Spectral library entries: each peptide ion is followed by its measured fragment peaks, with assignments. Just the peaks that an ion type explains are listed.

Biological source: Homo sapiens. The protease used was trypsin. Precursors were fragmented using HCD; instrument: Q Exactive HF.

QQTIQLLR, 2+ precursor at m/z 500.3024
74.06:13% (imm(T)) / 84.05:23% (imm(Q-NH3)) / 86.10:100% (imm(L/I)) / 101.07:15% (a1+) / 175.12:30% (y1+) /
239.11:6% (b2-H2O+) / 240.10:6% (b2-NH3+) / 288.20:7% (y2+) / 341.15:6% (b3-NH3+) / 401.29:6% (y3+) /
491.30:10% (p-H2O++) / 529.35:13% (y4+) / 743.48:9% (y6+)
Confidence: near certain, 99%

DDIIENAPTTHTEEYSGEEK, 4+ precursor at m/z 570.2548
203.07:21% (a2+) / 215.14:23% (int(IE-CO)) / 231.06:37% (b2+) / 239.11:30% (int(TH)) / 243.13:20% (int(IE)) /
258.15:43% (y2-H2O+) / 276.16:34% (y2+) / 316.15:22% (a3+) / 344.15:97% (b3+) / 457.23:31% (b4+) /
462.22:28% (y4+) / 549.25:52% (y5+) / 586.27:24% (b5+) / 604.76:32% (y10++) / 655.29:22% (y11++) /
712.31:37% (y6+) / 745.32:33% (y13-H2O++) / 754.33:100% (y13++) / 841.35:28% (y7+) / 970.41:38% (y8+) /
1071.45:59% (y9+) / 1208.51:27% (y10+)
Confidence: near certain, 99%

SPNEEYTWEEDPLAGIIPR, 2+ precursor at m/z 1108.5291
157.10:3% (a2+) / 175.12:4% (y1+) / 185.09:7% (b2+) / 212.10:8% (int(PN)) / 244.09:4% (int(NE)) /
255.15:2% (y2-NH3+) / 272.17:19% (y2+) / 281.12:2% (b3-H2O+) / 282.11:2% (b3-NH3+) / 341.15:10% (int(PNE)) /
373.13:5% (int(NEE)) / 385.26:14% (y3+) / 410.17:2% (b4-H2O+) / 411.15:2% (b4-NH3+) / 428.18:18% (b4+) /
470.19:10% (int(PNEE)) / 529.22:5% (a5+) / 539.21:7% (b5-H2O+) / 540.20:4% (b5-NH3+) / 555.36:16% (y5+) /
557.22:20% (b5+) / 626.40:9% (y6+) / 692.29:5% (a6+) / 702.27:2% (b6-H2O+) / 720.28:7% (b6+) /
803.32:6% (b7-H2O+) / 821.33:6% (b7+) / 836.53:100% (y8+) / 951.56:16% (y9+) / 989.40:2% (b8-H2O+) /
1080.61:18% (y10+) / 1191.64:2% (y11-H2O+) / 1209.64:30% (y11+) / 1395.73:31% (y12+) / 1496.77:30% (y13+) /
1659.84:23% (y14+) / 1788.89:9% (y15+)
Confidence: near certain, 99%

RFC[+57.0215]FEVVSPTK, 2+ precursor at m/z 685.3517
120.08:10% (imm(F)) / 129.10:34% (y1-H2O+) / 130.09:31% (y1-NH3+) / 147.11:52% (y1+) / 157.10:9% (int(SP-CO)) /
171.11:18% (int(PT-CO)) / 185.09:11% (int(SP)) / 199.11:21% (int(PT)) / 230.15:17% (y2-H2O+) / 248.16:30% (y2+) /
327.20:15% (y3-H2O+) / 345.21:100% (y3+) / 370.66:7% (b5++) / 414.23:10% (y4-H2O+) / 420.19:8% (b6++) /
432.25:48% (y4+) / 531.31:7% (y5+) / 611.27:8% (b4+) / 676.34:14% (p-H2O++) / 676.84:20% (p-NH3++) /
723.29:11% (b5-NH3+) / 740.32:51% (b5+) / 811.39:9% (a6+) / 822.36:6% (b6-NH3+) / 839.39:53% (b6+) /
910.46:43% (a7+) / 921.43:7% (b7-NH3+) / 938.46:52% (b7+) / 997.49:38% (a8+) / 1007.47:27% (b8-H2O+) /
1025.49:73% (b8+) / 1195.59:11% (y10-H2O+) / 1223.59:13% (b10+)
Confidence: near certain, 99%